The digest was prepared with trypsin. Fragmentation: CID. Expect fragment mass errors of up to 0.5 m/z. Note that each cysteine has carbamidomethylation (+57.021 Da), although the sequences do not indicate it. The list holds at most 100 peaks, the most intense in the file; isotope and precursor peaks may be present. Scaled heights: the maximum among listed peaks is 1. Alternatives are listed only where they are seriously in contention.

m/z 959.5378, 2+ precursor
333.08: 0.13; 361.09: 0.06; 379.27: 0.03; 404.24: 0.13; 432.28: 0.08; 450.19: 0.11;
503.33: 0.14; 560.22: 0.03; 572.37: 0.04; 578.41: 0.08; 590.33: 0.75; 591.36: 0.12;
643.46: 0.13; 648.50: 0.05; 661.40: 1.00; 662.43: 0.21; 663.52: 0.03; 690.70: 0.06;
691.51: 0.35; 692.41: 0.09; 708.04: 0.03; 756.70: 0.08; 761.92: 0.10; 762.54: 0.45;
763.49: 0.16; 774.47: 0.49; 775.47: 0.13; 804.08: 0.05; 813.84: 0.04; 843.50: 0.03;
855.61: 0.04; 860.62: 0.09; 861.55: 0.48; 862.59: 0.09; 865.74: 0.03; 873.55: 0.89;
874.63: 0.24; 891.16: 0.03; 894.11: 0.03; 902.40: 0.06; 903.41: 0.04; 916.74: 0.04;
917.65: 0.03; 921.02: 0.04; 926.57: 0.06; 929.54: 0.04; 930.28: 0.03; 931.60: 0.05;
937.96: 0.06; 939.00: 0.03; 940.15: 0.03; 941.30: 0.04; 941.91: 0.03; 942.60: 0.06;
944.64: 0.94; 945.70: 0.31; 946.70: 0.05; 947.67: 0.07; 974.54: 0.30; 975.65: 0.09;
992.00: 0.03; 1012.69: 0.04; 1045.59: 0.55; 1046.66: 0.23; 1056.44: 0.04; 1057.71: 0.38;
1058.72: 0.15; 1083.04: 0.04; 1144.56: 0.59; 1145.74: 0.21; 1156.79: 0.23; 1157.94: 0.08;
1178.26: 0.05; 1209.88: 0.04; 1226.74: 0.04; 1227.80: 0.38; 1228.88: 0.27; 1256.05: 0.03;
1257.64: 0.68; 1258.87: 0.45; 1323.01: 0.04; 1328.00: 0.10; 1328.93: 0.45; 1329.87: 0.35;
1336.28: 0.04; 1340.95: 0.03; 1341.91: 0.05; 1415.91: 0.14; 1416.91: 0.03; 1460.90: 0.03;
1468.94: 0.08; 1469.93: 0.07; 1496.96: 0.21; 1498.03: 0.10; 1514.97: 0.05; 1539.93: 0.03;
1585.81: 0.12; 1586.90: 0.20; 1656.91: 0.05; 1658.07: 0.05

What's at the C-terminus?
K, that is, lysine.

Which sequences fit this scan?
(carb)-AYTAQIAVLAVLASVAADK
Match probability: 90%

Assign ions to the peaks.
333.08 (y3); 379.27 (b3); 404.24 (y4); 432.28 (b4-H2O); 450.19 (b4); 503.33 (y5); 560.22 (b5-H2O); 572.37 (y6-H2O); 578.41 (b5); 590.33 (y6); 591.36 (y6 iso1); 643.46 (y7-H2O); 661.40 (y7); 662.43 (y7 iso1); 691.51 (b6); 692.41 (b6 iso1); 762.54 (b7); 763.49 (b7 iso1); 774.47 (y8); 775.47 (y8 iso1); 843.50 (b8-H2O); 855.61 (y9-H2O); 861.55 (b8); 862.59 (b8 iso1); 873.55 (y9); 874.63 (y9 iso1); 926.57 (y10-H2O); 944.64 (y10); 945.70 (y10 iso1); 974.54 (b9); 975.65 (b9 iso1); 1045.59 (b10); 1046.66 (b10 iso1); 1057.71 (y11); 1058.72 (y11 iso1); 1144.56 (b11); 1145.74 (b11 iso1); 1156.79 (y12); 1157.94 (y12 iso1); 1227.80 (y13); 1228.88 (y13 iso1); 1257.64 (b12); 1328.93 (b13); 1329.87 (b13 iso1); 1340.95 (y14); 1415.91 (b14); 1416.91 (b14 iso1); 1468.94 (y15); 1469.93 (y15 iso1); 1496.96 (b15-H2O); 1498.03 (b15-H2O iso1); 1514.97 (b15); 1539.93 (y16); 1585.81 (b16); 1656.91 (b17); 1658.07 (b17 iso1)

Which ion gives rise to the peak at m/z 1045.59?
At m/z 1045.59: b10, corresponding to the first 10 residues (AYTAQIAVLA), charge 1+.

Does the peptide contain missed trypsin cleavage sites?
None present.